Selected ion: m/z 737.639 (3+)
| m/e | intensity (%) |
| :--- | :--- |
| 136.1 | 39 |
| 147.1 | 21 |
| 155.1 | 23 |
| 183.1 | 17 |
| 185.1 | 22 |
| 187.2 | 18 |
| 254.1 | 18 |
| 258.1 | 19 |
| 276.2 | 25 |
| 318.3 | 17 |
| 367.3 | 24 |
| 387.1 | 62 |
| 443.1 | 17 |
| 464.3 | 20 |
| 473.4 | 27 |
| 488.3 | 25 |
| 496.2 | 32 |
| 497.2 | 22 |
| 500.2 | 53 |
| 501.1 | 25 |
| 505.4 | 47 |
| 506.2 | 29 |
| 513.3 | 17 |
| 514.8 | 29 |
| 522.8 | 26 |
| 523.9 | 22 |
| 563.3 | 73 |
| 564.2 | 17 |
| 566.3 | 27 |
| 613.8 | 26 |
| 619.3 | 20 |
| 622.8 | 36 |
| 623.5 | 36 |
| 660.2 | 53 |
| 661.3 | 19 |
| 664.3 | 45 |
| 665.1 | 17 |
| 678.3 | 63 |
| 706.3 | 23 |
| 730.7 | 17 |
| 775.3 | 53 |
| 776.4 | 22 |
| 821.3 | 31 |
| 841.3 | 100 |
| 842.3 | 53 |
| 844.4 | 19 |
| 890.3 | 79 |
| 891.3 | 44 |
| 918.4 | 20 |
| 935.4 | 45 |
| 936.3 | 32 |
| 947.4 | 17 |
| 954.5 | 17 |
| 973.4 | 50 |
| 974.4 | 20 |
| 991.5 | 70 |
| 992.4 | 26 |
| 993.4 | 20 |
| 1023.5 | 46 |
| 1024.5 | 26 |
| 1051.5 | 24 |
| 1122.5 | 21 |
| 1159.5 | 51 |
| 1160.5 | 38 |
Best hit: RDDLC(+57.02)DDTVS(+79.97)IYDGTEEK, 0.99
Mods: carbamidomethylation on C5 and phosphorylation on S10; Monoisotopic mass: 2209.8722 Da; Bond coverage: 13 of 17; From protein: Allantoin permease (DAL4, Q04895); Species: Saccharomyces cerevisiae; Order not fixed by the main ion series: R1-D3, V9-S10, T15-E16
Ions assigned: 136.1 is immonium Y; 147.1 is y1+; 254.1 is b2-H2O+; 258.1 is y2-H2O+; 276.2 is y2+; 387.1 is b3+; 488.3 is y4-H2O+; 496.2 is b8++; 500.2 is b4+; 506.2 is y4+; 563.3 is y5+; 564.2 is y5+ iso1; 660.2 is b5+; 678.3 is y6+; 775.3 is b6+; 841.3 is y7+; 842.3 is y7+ iso1; 844.4 is b14-H2O++; 890.3 is b7+; 891.3 is b7+ iso1; 954.5 is y8+; 973.4 is b8-H2O+; 974.4 is b8-H2O+ iso1; 991.5 is b8+; 992.4 is b8+ iso1; 1122.5 is y10-H3PO4+; 1159.5 is b10-H3PO4+; 1160.5 is b10-H3PO4+ iso1

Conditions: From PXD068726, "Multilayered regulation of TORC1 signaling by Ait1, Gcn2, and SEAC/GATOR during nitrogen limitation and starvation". In terms of species, the sample is from Saccharomyces cerevisiae. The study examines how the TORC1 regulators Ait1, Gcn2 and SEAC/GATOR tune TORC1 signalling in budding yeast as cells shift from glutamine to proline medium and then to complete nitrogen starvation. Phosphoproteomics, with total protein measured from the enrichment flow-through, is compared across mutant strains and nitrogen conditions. Protease used: trypsin. Acquired on Orbitrap Fusion Lumos. Fragment masses are of low resolution, good to about 0.5 m/z.